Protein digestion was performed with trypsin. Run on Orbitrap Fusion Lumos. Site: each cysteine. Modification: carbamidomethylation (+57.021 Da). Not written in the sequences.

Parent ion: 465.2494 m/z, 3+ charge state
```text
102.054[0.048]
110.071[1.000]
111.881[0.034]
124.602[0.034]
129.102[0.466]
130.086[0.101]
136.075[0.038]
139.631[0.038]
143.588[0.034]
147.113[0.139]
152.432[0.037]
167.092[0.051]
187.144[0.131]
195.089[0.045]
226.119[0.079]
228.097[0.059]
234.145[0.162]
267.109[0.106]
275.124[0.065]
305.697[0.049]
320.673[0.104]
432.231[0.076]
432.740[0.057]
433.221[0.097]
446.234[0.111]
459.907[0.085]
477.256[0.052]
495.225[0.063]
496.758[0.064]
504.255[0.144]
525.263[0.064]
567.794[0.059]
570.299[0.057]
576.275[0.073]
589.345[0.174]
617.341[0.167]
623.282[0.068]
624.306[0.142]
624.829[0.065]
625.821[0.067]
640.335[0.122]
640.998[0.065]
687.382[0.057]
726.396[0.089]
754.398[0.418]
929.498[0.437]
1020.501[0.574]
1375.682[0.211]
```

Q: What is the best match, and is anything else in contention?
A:
  RFEAIHHELNK (confidence 99%)

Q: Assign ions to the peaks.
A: 102.054 immonium E | 110.071 immonium H | 129.102 y1-18 | 130.086 y1-17 | 143.588 b2-18(2+) | 147.113 y1 | 267.109 internal HE | 275.124 internal HH | 320.673 y5(2+) | 433.221 b3 | 446.234 b7(2+) | 504.255 b4 | 589.345 a5 | 617.341 b5 | 624.306 b10(2+) | 640.335 y5 | 754.398 b6 | 1020.501 b8

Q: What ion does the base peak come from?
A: The ion at m/z 110.071 is immonium H, corresponding to the immonium ion of histidine.

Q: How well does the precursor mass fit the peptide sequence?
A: Compared with the calculated m/z (465.2494), the error amounts to +0.1 ppm.